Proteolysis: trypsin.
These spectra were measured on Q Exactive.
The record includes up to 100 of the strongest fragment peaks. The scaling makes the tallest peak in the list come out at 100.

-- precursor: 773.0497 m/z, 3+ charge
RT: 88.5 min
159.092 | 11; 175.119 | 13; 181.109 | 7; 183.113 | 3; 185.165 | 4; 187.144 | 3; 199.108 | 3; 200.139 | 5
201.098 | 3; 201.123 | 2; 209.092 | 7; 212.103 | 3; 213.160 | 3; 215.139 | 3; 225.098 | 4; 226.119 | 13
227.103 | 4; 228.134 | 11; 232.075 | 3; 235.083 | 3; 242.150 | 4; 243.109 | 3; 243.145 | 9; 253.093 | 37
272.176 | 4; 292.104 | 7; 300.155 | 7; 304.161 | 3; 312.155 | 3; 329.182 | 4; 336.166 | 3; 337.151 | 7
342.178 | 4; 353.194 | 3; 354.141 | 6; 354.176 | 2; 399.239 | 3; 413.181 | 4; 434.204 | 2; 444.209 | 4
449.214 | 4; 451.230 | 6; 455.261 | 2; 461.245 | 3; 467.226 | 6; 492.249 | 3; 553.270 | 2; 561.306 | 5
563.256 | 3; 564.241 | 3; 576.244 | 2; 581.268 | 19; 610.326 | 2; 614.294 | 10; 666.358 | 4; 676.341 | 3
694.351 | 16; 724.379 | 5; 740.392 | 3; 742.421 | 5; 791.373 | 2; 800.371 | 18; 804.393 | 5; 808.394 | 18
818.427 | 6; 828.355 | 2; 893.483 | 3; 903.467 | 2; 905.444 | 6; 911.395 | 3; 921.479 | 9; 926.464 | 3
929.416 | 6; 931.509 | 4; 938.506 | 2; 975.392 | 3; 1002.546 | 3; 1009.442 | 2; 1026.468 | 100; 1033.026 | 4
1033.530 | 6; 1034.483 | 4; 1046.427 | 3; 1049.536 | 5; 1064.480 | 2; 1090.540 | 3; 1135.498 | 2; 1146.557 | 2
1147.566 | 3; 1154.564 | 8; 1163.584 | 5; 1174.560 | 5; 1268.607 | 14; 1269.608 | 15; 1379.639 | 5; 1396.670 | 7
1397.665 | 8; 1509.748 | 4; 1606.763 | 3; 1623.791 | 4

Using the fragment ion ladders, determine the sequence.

The precursor is at m/z 773.0497, its charge is 3+, and its neutral mass is 2316.127 Da.

y ions, from the C-terminus, starting at water plus a proton (19.018):
y1 175.119: +156.101 = R
y2 304.161: +129.042 = E
y3 451.230: +147.069 = F
y4 614.294: +163.064 = Y
y5 800.371: +186.077 = W
y6 929.416: +129.045 = E
y7 1026.468: +97.052 = P
y8 1154.564: +128.096 = K
y9 1268.607: +114.043 = N
y10 1396.670: +128.063 = Q
y11 1509.748: +113.078 = L/I
y12 1623.791: +114.043 = N
Mass difference, last y ion to MH+: 693.34 = an unread stretch

The b series goes from the N-terminus, and its starting value is a proton (1.007):
b2 253.093: +252.086 = a gap, perhaps D + H
b3 354.141: +101.048 = T
b4 467.226: +113.085 = L/I
b5 581.268: +114.042 = N
b6 694.351: +113.083 = L/I
b7 808.394: +114.043 = N
b8 921.479: +113.085 = L/I
b9 1049.536: +128.057 = Q
b10 1163.584: +114.048 = N

Together the steps give [gap 252.086]TLNLNLQNKPEWYFER, with each open stretch written as its mass. L is written for L/I.

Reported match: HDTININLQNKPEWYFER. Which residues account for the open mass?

252.086 = HD (calculated 252.086)
The peptide's calculated mass is 2316.129 Da.

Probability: 0.99
Peak labels: 175.119 y1 | 304.161 y2 | 451.230 y3 | 226.119 y3 2+ | 614.294 y4 | 800.371 y5 | 929.416 y6 | 1026.468 y7 | 1154.564 y8 | 1268.607 y9 | 1396.670 y10 | 1509.748 y11 | 1623.791 y12 | 1033.026 y16 2+ | 1090.540 y17 2+ | 253.093 b2 | 354.141 b3 | 467.226 b4 | 581.268 b5 | 694.351 b6 | 808.394 b7 | 921.479 b8 | 461.245 b8 2+ | 1049.536 b9 | 1163.584 b10 | 434.204 y3-NH3 | 1009.442 y7-NH3 | 1379.639 y10-NH3 | 1606.763 y12-NH3 | 235.083 b2-H2O | 449.214 b4-H2O | 563.256 b5-H2O | 564.241 b5-NH3 | 676.341 b6-H2O | 791.373 b7-NH3 | 903.467 b8-H2O | 1146.557 b10-NH3 | 225.098 a2 | 553.270 a5 | 666.358 a6 | 893.483 a8 | 187.144 int(TI-CO) | 199.108 int(PE-CO) | 200.139 int(IN-CO) | 209.092 int(PE-H2O) | 215.139 int(TI) | 227.103 int(PE) | 228.134 int(IN) | 242.150 int(LQ) | 243.109 int(QN) | 243.145 int(NK) | 329.182 int(TIN) | 342.178 int(NIN) | 413.181 int(PEW) | 444.209 int(DTIN) | 455.261 int(ININ) | 576.244 int(PEWY) | 159.092 immonium W | 1033.530 y16 2+ isotope | 1147.566 b10-NH3 isotope | 1269.608 y9 isotope | 1397.665 y10 isotope